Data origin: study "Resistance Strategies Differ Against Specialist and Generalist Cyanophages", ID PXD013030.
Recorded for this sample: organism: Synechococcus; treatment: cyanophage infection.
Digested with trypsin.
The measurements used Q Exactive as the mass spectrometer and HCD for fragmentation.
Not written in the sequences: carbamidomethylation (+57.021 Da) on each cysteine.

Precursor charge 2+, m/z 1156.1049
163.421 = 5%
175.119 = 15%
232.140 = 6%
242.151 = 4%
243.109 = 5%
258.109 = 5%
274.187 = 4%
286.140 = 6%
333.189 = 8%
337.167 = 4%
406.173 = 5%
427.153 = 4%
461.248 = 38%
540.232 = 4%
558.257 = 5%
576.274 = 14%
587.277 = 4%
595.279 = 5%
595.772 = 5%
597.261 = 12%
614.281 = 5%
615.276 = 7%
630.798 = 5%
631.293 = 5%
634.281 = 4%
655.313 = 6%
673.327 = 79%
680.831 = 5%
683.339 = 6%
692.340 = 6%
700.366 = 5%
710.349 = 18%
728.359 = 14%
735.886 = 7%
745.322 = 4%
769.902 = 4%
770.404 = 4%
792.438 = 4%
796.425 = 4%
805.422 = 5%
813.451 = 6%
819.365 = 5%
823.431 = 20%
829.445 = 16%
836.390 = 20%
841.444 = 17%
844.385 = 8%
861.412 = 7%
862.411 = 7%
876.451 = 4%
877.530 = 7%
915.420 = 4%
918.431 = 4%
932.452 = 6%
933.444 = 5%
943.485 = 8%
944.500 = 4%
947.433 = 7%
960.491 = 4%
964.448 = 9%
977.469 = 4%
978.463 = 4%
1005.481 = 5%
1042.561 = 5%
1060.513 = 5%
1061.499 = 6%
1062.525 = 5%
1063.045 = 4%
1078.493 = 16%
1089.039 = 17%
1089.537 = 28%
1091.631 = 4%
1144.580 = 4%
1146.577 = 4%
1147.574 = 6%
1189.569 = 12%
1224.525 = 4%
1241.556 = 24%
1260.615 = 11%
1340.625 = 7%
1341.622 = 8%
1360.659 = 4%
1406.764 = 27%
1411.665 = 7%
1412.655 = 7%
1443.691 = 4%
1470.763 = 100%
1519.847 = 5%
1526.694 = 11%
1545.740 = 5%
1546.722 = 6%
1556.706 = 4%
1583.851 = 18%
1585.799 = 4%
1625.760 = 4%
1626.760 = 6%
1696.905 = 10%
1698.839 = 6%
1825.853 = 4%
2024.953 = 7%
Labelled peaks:
175.119  y1
274.187  y2
286.140  int DGL
427.153  b6-18
587.277  a8
597.261  b8-18
615.276  b8
700.366  a9
710.349  b9-18
728.359  b9
735.886  y13(2+)
792.438  y14(2+)
813.451  a10
823.431  b10-18
829.445  y7
841.444  b10
943.485  y8
1042.561  y9
1147.574  parent-17(2+)
1260.615  y11
1406.764  y13-64
1470.763  y13
1519.847  y14-64
1583.851  y14
1696.905  y15
Suggested sequence: GSAGGDGLLLPLAM(+15.99)VNPSLEEVR
Confidence: fairly high, 90%
Lower-ranked matches: none close
Error: +2.7 ppm; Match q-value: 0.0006; Observed mass: 2310.195 Da; Stretches of unproven order: G1-L8, P11-L12, A13-M14, P17-E21